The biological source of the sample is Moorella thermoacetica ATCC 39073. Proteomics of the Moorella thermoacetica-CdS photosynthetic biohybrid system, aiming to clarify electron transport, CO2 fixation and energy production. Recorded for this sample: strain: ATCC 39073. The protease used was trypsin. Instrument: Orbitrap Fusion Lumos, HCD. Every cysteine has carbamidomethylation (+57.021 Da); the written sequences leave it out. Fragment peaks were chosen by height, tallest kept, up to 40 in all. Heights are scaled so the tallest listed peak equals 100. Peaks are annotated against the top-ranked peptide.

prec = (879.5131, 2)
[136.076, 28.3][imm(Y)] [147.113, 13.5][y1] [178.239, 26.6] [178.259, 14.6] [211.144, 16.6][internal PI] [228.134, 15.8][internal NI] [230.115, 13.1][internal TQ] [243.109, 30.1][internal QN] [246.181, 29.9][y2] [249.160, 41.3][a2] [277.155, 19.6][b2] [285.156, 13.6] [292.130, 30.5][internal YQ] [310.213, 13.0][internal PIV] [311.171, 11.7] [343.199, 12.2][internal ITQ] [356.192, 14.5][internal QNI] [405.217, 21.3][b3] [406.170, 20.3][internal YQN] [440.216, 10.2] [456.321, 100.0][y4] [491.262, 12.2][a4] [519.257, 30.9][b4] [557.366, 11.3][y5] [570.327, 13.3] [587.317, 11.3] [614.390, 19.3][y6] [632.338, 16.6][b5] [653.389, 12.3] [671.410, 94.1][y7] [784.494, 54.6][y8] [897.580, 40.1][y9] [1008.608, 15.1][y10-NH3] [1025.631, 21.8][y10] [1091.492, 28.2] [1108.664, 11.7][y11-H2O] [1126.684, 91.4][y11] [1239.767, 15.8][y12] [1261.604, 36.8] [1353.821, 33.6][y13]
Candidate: IYQNITQLIGGTPIVK
Match confidence: 0.99
Alternative assignments: none
Modified residues: none
Formula: C81H136N20O23
Precursor error: +1.7 ppm